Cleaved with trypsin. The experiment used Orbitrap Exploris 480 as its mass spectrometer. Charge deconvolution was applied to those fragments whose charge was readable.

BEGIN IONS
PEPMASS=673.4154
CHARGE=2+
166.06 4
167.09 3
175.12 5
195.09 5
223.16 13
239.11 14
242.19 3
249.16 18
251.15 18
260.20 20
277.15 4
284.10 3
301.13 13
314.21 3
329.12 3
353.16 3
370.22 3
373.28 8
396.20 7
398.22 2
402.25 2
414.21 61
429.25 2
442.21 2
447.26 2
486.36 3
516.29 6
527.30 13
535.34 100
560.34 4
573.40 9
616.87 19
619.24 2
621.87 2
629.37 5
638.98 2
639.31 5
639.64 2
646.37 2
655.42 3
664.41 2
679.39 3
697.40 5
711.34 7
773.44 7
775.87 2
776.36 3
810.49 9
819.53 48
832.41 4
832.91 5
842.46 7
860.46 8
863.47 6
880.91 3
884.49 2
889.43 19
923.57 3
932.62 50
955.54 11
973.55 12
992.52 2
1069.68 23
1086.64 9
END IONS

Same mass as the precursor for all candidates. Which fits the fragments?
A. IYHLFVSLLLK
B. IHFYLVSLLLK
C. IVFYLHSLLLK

Candidate A. Counting the matched b and y ions gives 16 for A, 11 for B and 9 for C.

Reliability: very high, 99%
Fragment assignments:
535.34,y9^2
414.21,b3
932.62,y8
819.53,y7
1069.68,y9
260.20,y2
616.87,y10^2
251.15,internal HL
249.16,a2
527.30,b4
301.13,internal YH
223.16,internal HL-CO
973.55,b8
955.54,b8-H2O
573.40,y5
1086.64,b9
860.46,b7
373.28,y3
773.44,b6
842.46,b7-H2O
396.20,b3-H2O
277.15,b2
486.36,y4
314.21,internal SLL
242.19,y2-H2O
398.22,internal HLF
664.41,precursor-H2O^2
447.26,internal LFVS